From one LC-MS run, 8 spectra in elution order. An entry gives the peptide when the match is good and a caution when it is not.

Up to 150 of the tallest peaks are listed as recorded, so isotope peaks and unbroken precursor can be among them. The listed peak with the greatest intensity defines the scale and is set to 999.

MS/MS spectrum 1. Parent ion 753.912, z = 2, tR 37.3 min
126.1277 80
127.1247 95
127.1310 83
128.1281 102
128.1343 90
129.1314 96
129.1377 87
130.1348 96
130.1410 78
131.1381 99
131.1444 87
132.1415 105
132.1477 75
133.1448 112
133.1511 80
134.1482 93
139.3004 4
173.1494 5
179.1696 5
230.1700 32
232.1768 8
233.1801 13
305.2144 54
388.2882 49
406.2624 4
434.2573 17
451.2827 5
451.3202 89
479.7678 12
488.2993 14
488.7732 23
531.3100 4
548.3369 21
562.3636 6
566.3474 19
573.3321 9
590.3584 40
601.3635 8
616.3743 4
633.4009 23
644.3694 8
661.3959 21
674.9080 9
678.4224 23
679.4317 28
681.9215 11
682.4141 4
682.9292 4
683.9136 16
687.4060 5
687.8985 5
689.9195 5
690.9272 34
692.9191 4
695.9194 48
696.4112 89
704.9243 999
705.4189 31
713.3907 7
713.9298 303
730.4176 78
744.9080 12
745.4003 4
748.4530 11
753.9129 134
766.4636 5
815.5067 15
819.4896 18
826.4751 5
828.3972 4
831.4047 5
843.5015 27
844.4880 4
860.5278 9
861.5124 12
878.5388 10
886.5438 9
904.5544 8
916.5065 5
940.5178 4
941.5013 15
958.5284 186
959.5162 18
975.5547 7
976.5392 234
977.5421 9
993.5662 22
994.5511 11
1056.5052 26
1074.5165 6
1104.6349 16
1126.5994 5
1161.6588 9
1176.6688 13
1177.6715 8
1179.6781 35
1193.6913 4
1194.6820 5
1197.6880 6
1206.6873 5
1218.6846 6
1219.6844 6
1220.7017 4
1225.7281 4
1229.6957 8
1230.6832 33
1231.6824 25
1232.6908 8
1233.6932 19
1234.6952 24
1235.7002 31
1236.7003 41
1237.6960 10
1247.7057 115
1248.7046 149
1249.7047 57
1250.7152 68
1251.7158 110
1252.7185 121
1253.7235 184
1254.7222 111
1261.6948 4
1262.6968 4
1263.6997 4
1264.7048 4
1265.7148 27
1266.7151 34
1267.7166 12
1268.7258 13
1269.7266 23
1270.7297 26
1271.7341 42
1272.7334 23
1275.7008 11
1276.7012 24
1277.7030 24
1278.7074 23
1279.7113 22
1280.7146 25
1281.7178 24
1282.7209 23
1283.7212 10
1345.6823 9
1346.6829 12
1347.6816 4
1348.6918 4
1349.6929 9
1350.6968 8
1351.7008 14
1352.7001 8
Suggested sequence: (+304.21)-ERAS(+79.97)LDK(+304.21) (almost certain)
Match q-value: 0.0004
Fragment assignments:
tag reporter	126.1277
tag reporter	127.1247
tag reporter	127.1310
tag reporter	128.1281
tag reporter	128.1343
tag reporter	129.1314
tag reporter	129.1377
tag reporter	130.1348
tag reporter	130.1410
tag reporter	131.1381
tag reporter	131.1444
tag reporter	132.1415
tag reporter	132.1477
tag reporter	133.1448
tag reporter	133.1511
tag reporter	134.1482
cleaved tag	305.2144
a1	406.2624
b1	434.2573
y1	451.3202
b6-H3PO4(2+)	479.7678
y6-H3PO4(2+)	488.2993
y2-H2O	548.3369
a2	562.3636
y2	566.3474
b2-NH3	573.3321
b2	590.3584
a3	633.4009
b3-NH3	644.3694
b3	661.3959
y3	679.4317
precursor-H3PO4(2+)	704.9243
b4-H3PO4	730.4176
precursor-H2O(2+)	744.9080
precursor-NH3(2+)	745.4003
y4-H3PO4	748.4530
precursor(2+)	753.9129
y5-H3PO4	819.4896
b4	828.3972
b5-H3PO4	843.5015
b6-H3PO4	958.5284
b6	1056.5052

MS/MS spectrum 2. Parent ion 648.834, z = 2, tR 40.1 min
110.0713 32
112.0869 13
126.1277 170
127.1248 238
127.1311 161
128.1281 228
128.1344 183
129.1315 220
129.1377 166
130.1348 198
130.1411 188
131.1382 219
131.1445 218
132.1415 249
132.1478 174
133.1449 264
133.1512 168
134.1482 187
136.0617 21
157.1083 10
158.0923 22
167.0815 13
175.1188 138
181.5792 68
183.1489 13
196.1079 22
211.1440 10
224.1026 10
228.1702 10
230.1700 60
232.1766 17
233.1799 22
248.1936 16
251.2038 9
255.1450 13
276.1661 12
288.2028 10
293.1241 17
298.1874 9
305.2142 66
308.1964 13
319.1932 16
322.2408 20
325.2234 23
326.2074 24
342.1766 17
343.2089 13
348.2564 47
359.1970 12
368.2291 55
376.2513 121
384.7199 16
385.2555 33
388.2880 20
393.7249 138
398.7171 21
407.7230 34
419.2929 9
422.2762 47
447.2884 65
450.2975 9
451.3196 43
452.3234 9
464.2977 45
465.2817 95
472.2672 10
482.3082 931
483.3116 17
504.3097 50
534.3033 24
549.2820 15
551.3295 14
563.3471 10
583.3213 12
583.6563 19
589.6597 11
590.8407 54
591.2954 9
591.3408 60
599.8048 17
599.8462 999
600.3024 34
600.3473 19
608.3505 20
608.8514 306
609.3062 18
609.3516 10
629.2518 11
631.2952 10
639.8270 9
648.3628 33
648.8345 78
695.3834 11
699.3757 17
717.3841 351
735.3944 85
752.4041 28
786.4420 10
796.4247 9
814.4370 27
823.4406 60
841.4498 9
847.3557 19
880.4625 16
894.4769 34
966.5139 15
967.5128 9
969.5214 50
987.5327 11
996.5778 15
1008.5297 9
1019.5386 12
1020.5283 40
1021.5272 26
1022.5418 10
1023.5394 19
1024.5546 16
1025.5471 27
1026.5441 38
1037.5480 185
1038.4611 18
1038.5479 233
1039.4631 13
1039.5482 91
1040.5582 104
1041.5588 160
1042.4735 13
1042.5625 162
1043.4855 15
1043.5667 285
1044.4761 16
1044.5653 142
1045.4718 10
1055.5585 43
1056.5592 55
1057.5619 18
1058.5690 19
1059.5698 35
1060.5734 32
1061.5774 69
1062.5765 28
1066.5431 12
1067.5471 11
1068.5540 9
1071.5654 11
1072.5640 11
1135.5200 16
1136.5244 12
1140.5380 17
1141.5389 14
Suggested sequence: (+304.21)-AAGSGS(+79.97)PPLR (almost certain)
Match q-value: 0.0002
Fragment assignments:
Imm-R-NH3	112.0869
tag reporter	126.1277
tag reporter	127.1248
tag reporter	127.1311
tag reporter	128.1281
tag reporter	128.1344
tag reporter	129.1315
tag reporter	129.1377
tag reporter	130.1348
tag reporter	130.1411
tag reporter	131.1382
tag reporter	131.1445
tag reporter	132.1415
tag reporter	132.1478
tag reporter	133.1449
tag reporter	133.1512
tag reporter	134.1482
y1-H2O	157.1083
y1-NH3	158.0923
y1	175.1188
internal PL-CO	183.1489
internal PL	211.1440
y5-H3PO4(2+)	276.1661
y2	288.2028
cleaved tag	305.2142
internal PPL	308.1964
a1	348.2564
y3-NH3	368.2291
b1	376.2513
y3	385.2555
a2	419.2929
b2	447.2884
y4-H2O	464.2977
y4-NH3	465.2817
y4	482.3082
y4 iso1	483.3116
b3	504.3097
y5-H3PO4	551.3295
a4	563.3471
b4	591.3408
precursor-H3PO4(2+)	599.8462
precursor-H3PO4(2+) iso1	600.3473
y6-H3PO4	608.3505
y6-H3PO4 iso1	609.3516
y5-H2O	631.2952
precursor-H2O(2+)	639.8270
precursor(2+)	648.8345
y7-H3PO4	695.3834
b6-H3PO4	717.3841
y8-H3PO4	752.4041
b7-H3PO4	814.4370
y9-H3PO4	823.4406

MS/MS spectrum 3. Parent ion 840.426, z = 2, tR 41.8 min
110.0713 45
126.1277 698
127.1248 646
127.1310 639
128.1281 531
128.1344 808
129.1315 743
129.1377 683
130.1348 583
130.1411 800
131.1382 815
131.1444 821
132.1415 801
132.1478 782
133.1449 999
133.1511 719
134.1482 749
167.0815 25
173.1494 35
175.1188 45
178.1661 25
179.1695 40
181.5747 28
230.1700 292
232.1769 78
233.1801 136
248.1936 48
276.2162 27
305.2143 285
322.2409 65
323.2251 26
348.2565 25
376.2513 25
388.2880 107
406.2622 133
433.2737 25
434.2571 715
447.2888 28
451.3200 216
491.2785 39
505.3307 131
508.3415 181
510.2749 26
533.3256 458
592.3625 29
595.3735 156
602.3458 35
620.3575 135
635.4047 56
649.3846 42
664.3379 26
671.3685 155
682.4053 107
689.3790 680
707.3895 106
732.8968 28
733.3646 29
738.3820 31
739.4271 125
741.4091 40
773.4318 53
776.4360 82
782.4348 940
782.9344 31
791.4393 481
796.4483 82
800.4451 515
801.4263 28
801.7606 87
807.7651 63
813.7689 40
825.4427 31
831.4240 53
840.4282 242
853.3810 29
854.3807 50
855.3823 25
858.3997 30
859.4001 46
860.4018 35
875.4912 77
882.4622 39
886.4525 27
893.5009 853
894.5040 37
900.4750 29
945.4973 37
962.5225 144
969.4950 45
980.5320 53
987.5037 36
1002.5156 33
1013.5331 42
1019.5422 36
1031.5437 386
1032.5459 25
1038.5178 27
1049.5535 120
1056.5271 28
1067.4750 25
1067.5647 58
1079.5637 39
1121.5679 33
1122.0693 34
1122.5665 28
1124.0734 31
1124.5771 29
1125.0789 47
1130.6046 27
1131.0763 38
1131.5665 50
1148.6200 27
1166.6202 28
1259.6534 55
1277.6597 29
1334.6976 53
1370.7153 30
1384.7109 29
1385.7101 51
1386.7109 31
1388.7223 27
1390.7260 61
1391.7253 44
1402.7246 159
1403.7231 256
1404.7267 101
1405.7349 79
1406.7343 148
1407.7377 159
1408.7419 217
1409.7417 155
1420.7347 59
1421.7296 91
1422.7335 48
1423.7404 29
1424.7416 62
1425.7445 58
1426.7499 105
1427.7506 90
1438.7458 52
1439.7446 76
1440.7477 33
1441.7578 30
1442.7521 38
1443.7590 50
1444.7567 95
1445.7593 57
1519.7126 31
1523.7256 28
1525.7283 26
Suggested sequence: (+304.21)-EVSS(+79.97)PGGSSGK(+304.21) (almost certain)
Fragment assignments:
tag reporter	126.1277
tag reporter	127.1248
tag reporter	127.1310
tag reporter	128.1281
tag reporter	128.1344
tag reporter	129.1315
tag reporter	129.1377
tag reporter	130.1348
tag reporter	130.1411
tag reporter	131.1382
tag reporter	131.1444
tag reporter	132.1415
tag reporter	132.1478
tag reporter	133.1449
tag reporter	133.1511
tag reporter	134.1482
cleaved tag	305.2143
a1	406.2622
b1	434.2571
y1	451.3200
a2	505.3307
y2	508.3415
b2	533.3256
a3	592.3625
y3	595.3735
b3-H2O	602.3458
b3	620.3575
y4	682.4053
b4-H3PO4	689.3790
y5	739.4271
precursor-H3PO4(2+)	791.4393
y6	796.4483
precursor-H2O(2+)	831.4240
precursor(2+)	840.4282
y7-H2O	875.4912
y7	893.5009
y7 iso1	894.5040
b7-H3PO4	900.4750
y8-H3PO4	962.5225
b8-H3PO4	987.5037
y9-H3PO4	1049.5535
b8-H2O	1067.4750
y10-H3PO4	1148.6200

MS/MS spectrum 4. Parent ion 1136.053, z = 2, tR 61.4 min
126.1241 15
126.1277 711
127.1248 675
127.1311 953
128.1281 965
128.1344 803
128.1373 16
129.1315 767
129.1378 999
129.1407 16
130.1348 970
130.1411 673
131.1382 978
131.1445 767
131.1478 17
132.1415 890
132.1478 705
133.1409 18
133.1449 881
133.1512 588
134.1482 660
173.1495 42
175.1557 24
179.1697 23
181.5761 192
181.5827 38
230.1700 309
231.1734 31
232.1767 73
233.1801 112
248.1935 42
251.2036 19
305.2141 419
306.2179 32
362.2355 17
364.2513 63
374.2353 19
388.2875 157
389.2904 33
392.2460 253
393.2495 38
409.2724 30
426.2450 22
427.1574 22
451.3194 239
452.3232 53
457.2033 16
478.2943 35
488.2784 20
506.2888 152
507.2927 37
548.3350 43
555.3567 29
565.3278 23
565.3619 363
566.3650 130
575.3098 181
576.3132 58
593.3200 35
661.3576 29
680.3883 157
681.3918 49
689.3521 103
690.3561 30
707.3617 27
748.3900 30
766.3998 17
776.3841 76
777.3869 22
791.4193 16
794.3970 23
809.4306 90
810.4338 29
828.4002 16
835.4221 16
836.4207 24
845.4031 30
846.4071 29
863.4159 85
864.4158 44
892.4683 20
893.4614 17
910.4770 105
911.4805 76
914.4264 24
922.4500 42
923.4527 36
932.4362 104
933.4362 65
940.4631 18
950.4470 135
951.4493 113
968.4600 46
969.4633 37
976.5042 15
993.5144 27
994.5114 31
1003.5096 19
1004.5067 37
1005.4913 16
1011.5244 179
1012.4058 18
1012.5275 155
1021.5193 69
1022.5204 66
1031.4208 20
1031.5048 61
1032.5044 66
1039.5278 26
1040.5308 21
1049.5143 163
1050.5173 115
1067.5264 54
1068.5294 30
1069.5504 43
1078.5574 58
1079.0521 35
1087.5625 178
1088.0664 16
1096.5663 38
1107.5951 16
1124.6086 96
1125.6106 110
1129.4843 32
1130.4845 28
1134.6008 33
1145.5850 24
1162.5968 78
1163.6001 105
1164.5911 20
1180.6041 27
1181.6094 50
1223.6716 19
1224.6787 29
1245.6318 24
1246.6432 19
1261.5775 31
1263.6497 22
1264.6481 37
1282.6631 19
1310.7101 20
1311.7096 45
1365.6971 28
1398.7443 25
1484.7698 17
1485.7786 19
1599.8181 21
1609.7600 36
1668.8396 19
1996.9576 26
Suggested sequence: (+304.21)-SNSNSS(+79.97)SVITTEDNK(+304.21) (highly likely); (+304.21)-SNSNS(+79.97)SSVITTEDNK(+304.21) (less likely)
The doubt is over which residue is modified.
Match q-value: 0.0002
Fragment assignments (top candidate):
tag reporter	126.1241
tag reporter	126.1277
tag reporter	127.1248
tag reporter	127.1311
tag reporter	128.1281
tag reporter	128.1344
tag reporter	128.1373
tag reporter	129.1315
tag reporter	129.1378
tag reporter	129.1407
tag reporter	130.1348
tag reporter	130.1411
tag reporter	131.1382
tag reporter	131.1445
tag reporter	131.1478
tag reporter	132.1415
tag reporter	132.1478
tag reporter	133.1409
tag reporter	133.1449
tag reporter	133.1512
tag reporter	134.1482
cleaved tag	305.2141
cleaved tag iso1	306.2179
a1	364.2513
b1	392.2460
b1 iso1	393.2495
y1	451.3194
y1 iso1	452.3232
a2	478.2943
b2-H2O	488.2784
b2	506.2888
b2 iso1	507.2927
y2-NH3	548.3350
a3	565.3278
y2	565.3619
y2 iso1	566.3650
b3-H2O	575.3098
b3-H2O iso1	576.3132
b3	593.3200
y3	680.3883
y3 iso1	681.3918
b4-H2O	689.3521
b4-H2O iso1	690.3561
b4	707.3617
a5	766.3998
b5-H2O	776.3841
b5-H2O iso1	777.3869
y4-H2O	791.4193
b5	794.3970
y4	809.4306
y4 iso1	810.4338
b6-H3PO4	863.4159
b6-H3PO4 iso1	864.4158
y5-H2O	892.4683
y5	910.4770
y5 iso1	911.4805
b7-H3PO4	950.4470
b7-H3PO4 iso1	951.4493
y6-H2O	993.5144
y6-H2O iso1	994.5114
y6	1011.5244
y6 iso1	1012.5275
b8-H3PO4	1049.5143
b8-H3PO4 iso1	1050.5173
y7	1124.6086
y7 iso1	1125.6106
b8-H2O	1129.4843
b8-H2O iso1	1130.4845
b9-H3PO4	1162.5968
b9-H3PO4 iso1	1163.6001
y8	1223.6716
y8 iso1	1224.6787
b10-H3PO4	1263.6497
y9	1310.7101

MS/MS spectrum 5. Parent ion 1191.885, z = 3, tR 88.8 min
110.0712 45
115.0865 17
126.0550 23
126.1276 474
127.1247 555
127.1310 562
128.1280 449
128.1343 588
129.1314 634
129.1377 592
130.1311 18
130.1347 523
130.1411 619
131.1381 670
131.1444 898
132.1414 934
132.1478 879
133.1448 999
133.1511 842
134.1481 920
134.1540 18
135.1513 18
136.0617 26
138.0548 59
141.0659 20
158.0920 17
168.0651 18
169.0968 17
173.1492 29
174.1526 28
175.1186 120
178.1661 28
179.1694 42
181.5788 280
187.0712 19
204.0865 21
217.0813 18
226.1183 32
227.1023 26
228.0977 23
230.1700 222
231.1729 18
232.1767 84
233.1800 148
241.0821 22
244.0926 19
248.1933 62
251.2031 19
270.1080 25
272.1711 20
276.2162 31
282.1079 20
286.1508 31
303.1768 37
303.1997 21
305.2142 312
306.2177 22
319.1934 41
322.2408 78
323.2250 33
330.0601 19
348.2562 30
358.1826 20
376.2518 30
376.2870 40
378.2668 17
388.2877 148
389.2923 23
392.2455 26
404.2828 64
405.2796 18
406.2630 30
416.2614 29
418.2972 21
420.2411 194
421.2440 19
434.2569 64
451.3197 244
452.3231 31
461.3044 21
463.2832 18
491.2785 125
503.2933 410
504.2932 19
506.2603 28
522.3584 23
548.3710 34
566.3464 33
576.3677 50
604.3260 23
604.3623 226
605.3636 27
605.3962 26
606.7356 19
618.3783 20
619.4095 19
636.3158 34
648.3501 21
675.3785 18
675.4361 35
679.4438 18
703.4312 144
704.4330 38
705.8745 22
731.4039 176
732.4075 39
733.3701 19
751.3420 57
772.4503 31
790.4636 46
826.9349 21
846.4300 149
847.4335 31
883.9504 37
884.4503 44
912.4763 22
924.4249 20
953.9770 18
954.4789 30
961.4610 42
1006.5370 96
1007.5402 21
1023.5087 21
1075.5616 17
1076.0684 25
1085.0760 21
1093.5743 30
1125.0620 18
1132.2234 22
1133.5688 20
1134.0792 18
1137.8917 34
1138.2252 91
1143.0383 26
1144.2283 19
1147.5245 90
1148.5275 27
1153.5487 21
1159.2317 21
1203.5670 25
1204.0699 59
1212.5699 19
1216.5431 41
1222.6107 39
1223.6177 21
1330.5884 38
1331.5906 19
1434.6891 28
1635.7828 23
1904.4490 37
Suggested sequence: (+304.21)-DALVSTDSEM(+15.99)EAGSK(+304.21)NS(+79.97)GEDDLDSLQR (highly likely); (+304.21)-DALVSTDSEM(+15.99)EAGS(+79.97)K(+304.21)NSGEDDLDSLQR (less likely)
The doubt is over which residue is modified.
Fragment assignments (top candidate):
tag reporter	126.1276
tag reporter	127.1247
tag reporter	127.1310
tag reporter	128.1280
tag reporter	128.1343
tag reporter	129.1314
tag reporter	129.1377
tag reporter	130.1311
tag reporter	130.1347
tag reporter	130.1411
tag reporter	131.1381
tag reporter	131.1444
tag reporter	132.1414
tag reporter	132.1478
tag reporter	133.1448
tag reporter	133.1511
tag reporter	134.1481
tag reporter	134.1540
tag reporter	135.1513
y1-NH3	158.0920
y1	175.1186
y2-NH3	286.1508
y2	303.1768
cleaved tag	305.2142
cleaved tag iso1	306.2177
a1	392.2455
y3	416.2614
b1	420.2411
b1 iso1	421.2440
a2	463.2832
b2	491.2785
y4	503.2933
y4 iso1	504.2932
a3	576.3677
b3	604.3623
b3 iso1	605.3636
a4	675.4361
b4	703.4312
b4 iso1	704.4330
y6	731.4039
y6 iso1	732.4075
b5-H2O	772.4503
b5	790.4636
y7	846.4300
y7 iso1	847.4335
y15-H3PO4(2+)	953.9770
y15-H3PO4(2+) iso1	954.4789
y8	961.4610
b7	1006.5370
b7 iso1	1007.5402
b8-H2O	1075.5616
b8	1093.5743
y10	1147.5245
y10 iso1	1148.5275
precursor-H3PO4(3+)	1159.2317
y11-H3PO4	1216.5431
b9	1222.6107
b9 iso1	1223.6177
y12-H3PO4	1330.5884
y12-H3PO4 iso1	1331.5906
b11-CH4SO	1434.6891

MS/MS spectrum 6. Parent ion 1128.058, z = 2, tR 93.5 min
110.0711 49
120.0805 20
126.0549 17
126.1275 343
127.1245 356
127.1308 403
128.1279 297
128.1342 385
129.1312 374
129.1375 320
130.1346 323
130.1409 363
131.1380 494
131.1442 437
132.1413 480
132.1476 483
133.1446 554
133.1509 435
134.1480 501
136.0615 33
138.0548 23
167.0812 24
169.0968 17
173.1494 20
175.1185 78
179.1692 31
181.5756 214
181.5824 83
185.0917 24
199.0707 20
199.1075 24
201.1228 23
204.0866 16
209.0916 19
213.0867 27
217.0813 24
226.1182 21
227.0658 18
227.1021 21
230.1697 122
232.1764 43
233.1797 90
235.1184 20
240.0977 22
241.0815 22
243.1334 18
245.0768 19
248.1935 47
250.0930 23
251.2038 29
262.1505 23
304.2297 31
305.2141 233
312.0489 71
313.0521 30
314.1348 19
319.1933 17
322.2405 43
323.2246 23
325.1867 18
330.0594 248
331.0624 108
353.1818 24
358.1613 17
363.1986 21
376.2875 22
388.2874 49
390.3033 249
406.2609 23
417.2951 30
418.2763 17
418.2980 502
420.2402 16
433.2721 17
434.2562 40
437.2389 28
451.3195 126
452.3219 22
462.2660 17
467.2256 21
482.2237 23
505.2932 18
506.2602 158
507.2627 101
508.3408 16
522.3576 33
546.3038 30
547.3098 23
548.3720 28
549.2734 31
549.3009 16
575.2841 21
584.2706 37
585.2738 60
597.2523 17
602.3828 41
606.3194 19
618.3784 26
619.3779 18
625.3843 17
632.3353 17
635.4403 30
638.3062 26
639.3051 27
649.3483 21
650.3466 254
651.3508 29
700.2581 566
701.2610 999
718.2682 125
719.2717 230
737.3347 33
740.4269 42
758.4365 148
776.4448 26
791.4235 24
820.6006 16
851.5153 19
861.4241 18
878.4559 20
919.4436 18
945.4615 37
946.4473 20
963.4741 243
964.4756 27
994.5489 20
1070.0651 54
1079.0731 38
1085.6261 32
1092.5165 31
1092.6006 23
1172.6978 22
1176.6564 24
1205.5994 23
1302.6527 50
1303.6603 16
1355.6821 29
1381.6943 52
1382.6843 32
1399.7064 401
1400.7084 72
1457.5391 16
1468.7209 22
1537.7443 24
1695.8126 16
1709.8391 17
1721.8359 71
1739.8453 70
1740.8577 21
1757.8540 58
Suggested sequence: (+304.21)-LPSSS(+79.97)PPLEPTDTSVTSR (highly likely); (+304.21)-LPSS(+79.97)SPPLEPTDTSVTSR (less likely)
The doubt is over which residue is modified.
Fragment assignments (top candidate):
tag reporter	126.1275
tag reporter	127.1245
tag reporter	127.1308
tag reporter	128.1279
tag reporter	128.1342
tag reporter	129.1312
tag reporter	129.1375
tag reporter	130.1346
tag reporter	130.1409
tag reporter	131.1380
tag reporter	131.1442
tag reporter	132.1413
tag reporter	132.1476
tag reporter	133.1446
tag reporter	133.1509
tag reporter	134.1480
y1	175.1185
y2	262.1505
cleaved tag	305.2141
internal PTD	314.1348
y3	363.1986
a1	390.3033
b1	418.2980
internal PPLE	437.2389
y4	462.2660
y5	549.3009
b3	602.3828
y6-H2O	632.3353
y6	650.3466
y6 iso1	651.3508
b5-H3PO4	758.4365
y9-H2O	945.4615
y9-NH3	946.4473
y9	963.4741
y9 iso1	964.4756
precursor-H3PO4(2+)	1079.0731
y10	1092.5165
y11	1205.5994
y12	1302.6527
y12 iso1	1303.6603
y13-H2O	1381.6943
y13	1399.7064
y13 iso1	1400.7084
y14-H3PO4	1468.7209
y17-H3PO4	1739.8453
y17-H3PO4 iso1	1740.8577

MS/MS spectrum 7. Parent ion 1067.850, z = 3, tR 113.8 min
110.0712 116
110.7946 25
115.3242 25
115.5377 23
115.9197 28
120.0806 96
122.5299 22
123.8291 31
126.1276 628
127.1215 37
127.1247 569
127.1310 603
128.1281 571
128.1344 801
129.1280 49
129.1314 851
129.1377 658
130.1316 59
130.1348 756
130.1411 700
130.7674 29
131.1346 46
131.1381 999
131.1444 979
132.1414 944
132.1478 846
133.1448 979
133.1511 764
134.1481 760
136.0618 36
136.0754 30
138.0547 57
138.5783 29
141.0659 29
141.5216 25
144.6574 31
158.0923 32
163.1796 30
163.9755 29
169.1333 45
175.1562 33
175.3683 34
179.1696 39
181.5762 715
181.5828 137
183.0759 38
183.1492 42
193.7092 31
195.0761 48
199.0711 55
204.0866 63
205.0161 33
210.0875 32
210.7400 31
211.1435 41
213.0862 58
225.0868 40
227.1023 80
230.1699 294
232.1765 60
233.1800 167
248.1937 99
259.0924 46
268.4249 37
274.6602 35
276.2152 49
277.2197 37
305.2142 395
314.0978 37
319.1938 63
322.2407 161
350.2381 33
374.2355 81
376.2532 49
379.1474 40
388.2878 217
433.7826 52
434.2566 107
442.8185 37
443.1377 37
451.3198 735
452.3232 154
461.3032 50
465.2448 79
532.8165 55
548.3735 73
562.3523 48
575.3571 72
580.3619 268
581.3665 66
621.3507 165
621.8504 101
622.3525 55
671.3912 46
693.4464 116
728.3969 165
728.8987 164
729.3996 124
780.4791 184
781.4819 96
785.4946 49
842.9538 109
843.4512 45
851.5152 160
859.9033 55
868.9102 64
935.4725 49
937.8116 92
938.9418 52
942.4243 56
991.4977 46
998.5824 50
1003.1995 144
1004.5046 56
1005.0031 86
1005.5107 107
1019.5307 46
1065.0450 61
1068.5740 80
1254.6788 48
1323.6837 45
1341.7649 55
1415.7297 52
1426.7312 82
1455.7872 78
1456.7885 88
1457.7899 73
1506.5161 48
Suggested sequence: (+304.21)-NRPLPNSSAVDLDS(+79.97)S(+79.97)GEFASIEK(+304.21) (highly likely)
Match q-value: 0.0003
Fragment assignments:
Imm-F	120.0806
tag reporter	126.1276
tag reporter	127.1215
tag reporter	127.1247
tag reporter	127.1310
tag reporter	128.1281
tag reporter	128.1344
tag reporter	129.1280
tag reporter	129.1314
tag reporter	129.1377
tag reporter	130.1316
tag reporter	130.1348
tag reporter	130.1411
tag reporter	131.1346
tag reporter	131.1381
tag reporter	131.1444
tag reporter	132.1414
tag reporter	132.1478
tag reporter	133.1448
tag reporter	133.1511
tag reporter	134.1481
cleaved tag	305.2142
y1	451.3198
y1 iso1	452.3232
y2-H2O	562.3523
b2	575.3571
y2	580.3619
y2 iso1	581.3665
b9(2+)	621.3507
b9(2+) iso1	621.8504
b9(2+) iso2	622.3525
y3	693.4464
b11(2+)	728.3969
b11(2+) iso1	728.8987
b11(2+) iso2	729.3996
y4	780.4791
y4 iso1	781.4819
b4	785.4946
y5	851.5152
y6	998.5824
b11	1455.7872
b11 iso1	1456.7885
b11 iso2	1457.7899

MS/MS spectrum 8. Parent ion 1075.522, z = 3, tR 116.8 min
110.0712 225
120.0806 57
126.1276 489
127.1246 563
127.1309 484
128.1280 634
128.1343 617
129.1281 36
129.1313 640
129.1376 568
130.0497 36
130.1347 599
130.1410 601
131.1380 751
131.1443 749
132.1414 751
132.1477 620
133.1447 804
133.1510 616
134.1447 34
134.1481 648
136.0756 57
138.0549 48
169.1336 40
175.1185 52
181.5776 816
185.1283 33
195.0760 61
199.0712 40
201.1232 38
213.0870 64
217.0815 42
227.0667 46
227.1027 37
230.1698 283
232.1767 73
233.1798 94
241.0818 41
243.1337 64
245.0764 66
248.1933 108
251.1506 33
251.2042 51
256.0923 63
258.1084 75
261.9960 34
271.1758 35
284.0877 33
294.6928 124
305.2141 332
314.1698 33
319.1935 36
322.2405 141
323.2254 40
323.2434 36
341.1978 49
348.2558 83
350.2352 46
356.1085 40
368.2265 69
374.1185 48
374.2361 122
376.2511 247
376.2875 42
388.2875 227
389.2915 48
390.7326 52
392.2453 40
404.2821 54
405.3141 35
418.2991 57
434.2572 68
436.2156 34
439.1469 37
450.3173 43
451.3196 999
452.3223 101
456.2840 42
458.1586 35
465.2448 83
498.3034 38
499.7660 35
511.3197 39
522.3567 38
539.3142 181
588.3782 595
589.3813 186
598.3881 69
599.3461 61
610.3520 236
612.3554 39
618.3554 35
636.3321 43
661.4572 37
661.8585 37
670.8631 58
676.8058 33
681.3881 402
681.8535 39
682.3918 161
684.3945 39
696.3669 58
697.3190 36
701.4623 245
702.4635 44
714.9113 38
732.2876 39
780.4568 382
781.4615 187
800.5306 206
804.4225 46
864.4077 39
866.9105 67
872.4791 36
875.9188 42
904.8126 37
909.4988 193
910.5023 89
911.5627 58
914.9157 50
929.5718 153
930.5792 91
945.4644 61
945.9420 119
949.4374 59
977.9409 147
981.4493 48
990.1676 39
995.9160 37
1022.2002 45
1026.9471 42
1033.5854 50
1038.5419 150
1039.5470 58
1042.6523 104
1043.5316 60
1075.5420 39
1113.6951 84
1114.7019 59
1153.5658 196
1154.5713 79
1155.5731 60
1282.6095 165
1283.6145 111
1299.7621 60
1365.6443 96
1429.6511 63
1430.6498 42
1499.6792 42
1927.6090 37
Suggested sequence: (+304.21)-AYAAVEEDEM(+15.99)SLS(+79.97)EGEAIEVIHK(+304.21) (about even); (+304.21)-AYAAVEEDEM(+15.99)S(+79.97)LSEGEAIEVIHK(+304.21) (about even)
The doubt is over which residue is modified.
Fragment assignments (top candidate):
Imm-H	110.0712
tag reporter	126.1276
tag reporter	127.1246
tag reporter	127.1309
tag reporter	128.1280
tag reporter	128.1343
tag reporter	129.1281
tag reporter	129.1313
tag reporter	129.1376
tag reporter	130.1347
tag reporter	130.1410
tag reporter	131.1380
tag reporter	131.1443
tag reporter	132.1414
tag reporter	132.1477
tag reporter	133.1447
tag reporter	133.1510
tag reporter	134.1447
tag reporter	134.1481
Imm-Y	136.0756
internal AI	185.1283
internal SL	201.1232
internal ED-CO	217.0815
internal ED-H2O	227.0667
internal IE	243.1337
internal ED	245.0764
internal IH	251.1506
internal GEA	258.1084
y2(2+)	294.6928
cleaved tag	305.2141
internal EAI	314.1698
a1	348.2558
internal EED-H2O	356.1085
internal EED	374.1185
b1	376.2511
y1	451.3196
y1 iso1	452.3223
y5-H2O(2+)	456.2840
a2	511.3197
b2	539.3142
y2	588.3782
y2 iso1	589.3813
b3	610.3520
b4	681.3881
b4 iso1	682.3918
y3	701.4623
y3 iso1	702.4635
b5	780.4568
b5 iso1	781.4615
y4	800.5306
b6	909.4988
b6 iso1	910.5023
y5-H2O	911.5627
y5	929.5718
y5 iso1	930.5792
b7	1038.5419
b7 iso1	1039.5470
y6	1042.6523
y7	1113.6951
y7 iso1	1114.7019
b8	1153.5658
b8 iso1	1154.5713
b8 iso2	1155.5731
b9	1282.6095
b9 iso1	1283.6145
y9	1299.7621
b10-CH4SO	1365.6443
b10	1429.6511
b10 iso1	1430.6498

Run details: Species: Mus musculus. The sample: material: bone marrow-derived macrophages. The peptides result from digestion with trypsin. Fragmentation: HCD; instrument: Orbitrap Eclipse.